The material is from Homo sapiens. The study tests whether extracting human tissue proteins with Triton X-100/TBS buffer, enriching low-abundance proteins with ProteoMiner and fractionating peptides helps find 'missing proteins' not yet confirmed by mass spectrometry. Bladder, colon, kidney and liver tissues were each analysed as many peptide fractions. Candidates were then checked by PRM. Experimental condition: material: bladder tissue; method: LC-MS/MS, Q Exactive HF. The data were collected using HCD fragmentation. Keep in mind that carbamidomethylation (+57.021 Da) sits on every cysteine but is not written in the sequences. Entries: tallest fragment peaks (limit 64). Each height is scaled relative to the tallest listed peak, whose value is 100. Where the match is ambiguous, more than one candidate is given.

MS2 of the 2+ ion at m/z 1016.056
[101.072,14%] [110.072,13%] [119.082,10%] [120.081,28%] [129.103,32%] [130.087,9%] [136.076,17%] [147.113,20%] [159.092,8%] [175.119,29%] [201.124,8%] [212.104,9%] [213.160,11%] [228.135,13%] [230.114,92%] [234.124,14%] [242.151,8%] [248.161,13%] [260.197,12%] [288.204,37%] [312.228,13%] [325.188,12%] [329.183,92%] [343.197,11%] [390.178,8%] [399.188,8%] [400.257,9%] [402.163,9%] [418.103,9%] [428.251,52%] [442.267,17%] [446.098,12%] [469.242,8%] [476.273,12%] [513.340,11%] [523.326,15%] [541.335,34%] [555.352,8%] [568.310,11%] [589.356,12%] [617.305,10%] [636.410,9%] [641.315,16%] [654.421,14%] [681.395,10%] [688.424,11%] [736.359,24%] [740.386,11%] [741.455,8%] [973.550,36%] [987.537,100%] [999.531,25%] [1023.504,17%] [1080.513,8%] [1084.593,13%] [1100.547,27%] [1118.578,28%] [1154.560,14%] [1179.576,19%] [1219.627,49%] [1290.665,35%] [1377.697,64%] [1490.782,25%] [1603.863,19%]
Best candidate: TQVVLLSATMPSDVLEVTK (almost certain)
Calculated mass: 2030.0969 Da; Cleavages seen: 14 of 18; Precursor neutral mass: 2030.097 Da
Peak assignments:
y1 147.113
y2 248.161
y4 476.273
y5 589.356
y6 688.424
y9 987.537
y10 1118.578
y11 1219.627
y12 1290.665
y13 1377.697
y14 1490.782
y15 1603.863
b2 230.114
b3 329.183
b4 428.251
b5 541.335
b6 654.421
b7 741.455
y1-H2O 129.103
y1-NH3 130.087
b2-H2O 212.104
b5-H2O 523.326
b6-H2O 636.410
a4 400.257
a5 513.340
internal LS 201.124
internal VL 213.160
internal QV 228.135
internal VVL 312.228
internal PSDV 399.188
internal PSDVLE 641.315
Imm-Q 101.072